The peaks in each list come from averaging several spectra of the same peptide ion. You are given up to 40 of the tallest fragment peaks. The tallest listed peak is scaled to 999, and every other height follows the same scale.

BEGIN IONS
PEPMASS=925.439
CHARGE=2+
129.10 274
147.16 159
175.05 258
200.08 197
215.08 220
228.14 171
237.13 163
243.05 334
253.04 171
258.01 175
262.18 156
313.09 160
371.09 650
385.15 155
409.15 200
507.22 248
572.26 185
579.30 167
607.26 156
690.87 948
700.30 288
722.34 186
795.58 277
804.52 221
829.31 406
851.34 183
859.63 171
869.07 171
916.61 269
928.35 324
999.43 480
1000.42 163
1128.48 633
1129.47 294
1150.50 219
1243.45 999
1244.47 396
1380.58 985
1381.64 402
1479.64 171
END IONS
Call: LEQVHDEAVEQYFSR (prob. 99%)
Modified residues: none; Chemical formula: C81H120N22O28; Theoretical neutral mass: 1848.8642 Da; Explained intensity: 81%
Assignments: y1 = 175.05, y2 = 262.18, y3 = 409.15, y4 = 572.26, y5 = 700.30, y6 = 829.31, y7 = 928.35, y8 = 999.43, y9 = 1128.48, y10 = 1243.45, y11 = 1380.58, y11++ = 690.87, y12 = 1479.64, y13++ = 804.52, y14++ = 869.07, b2 = 243.05, b3 = 371.09, b5 = 607.26, b6 = 722.34, b7 = 851.34, b10 = 1150.50, a2 = 215.08, a5 = 579.30, p-H2O++ = 916.61, y8 iso1 = 1000.42, y9 iso1 = 1129.47, y10 iso1 = 1244.47, y11 iso1 = 1381.64

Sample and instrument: The sample material stems from Zea mays. MS/MS fragmentation: HCD. Fragment m/z values are accurate only to about 0.5.